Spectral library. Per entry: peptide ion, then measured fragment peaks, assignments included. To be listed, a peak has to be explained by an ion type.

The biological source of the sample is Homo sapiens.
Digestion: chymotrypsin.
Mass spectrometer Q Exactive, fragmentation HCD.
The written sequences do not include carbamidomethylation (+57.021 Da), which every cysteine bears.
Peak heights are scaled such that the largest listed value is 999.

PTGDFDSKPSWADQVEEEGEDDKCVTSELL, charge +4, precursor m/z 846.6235
132.102   399 y1
133.043   164 imm C(cam)
171.076   205 internal TS-H2O
171.113   196 a2
189.087   131 internal TS
199.071   266 internal SE-H2O
199.108   253 b2
217.082   330 internal SE
245.186   999 y2
259.092   200 internal EE
330.165   154 internal SEL
371.156   282 b4
633.251   455 b6
702.805   329 b13++
720.282   164 b7
766.835   504 b14++
807.365   182 b15-H2O++
816.370   444 b15++
848.377   510 b8
880.891   344 b16++
908.374   218 b24+++
945.410   318 b17++
1009.932   278 b18++
1160.480   147 b21++
1217.997   183 b22++
Match probability: 0.99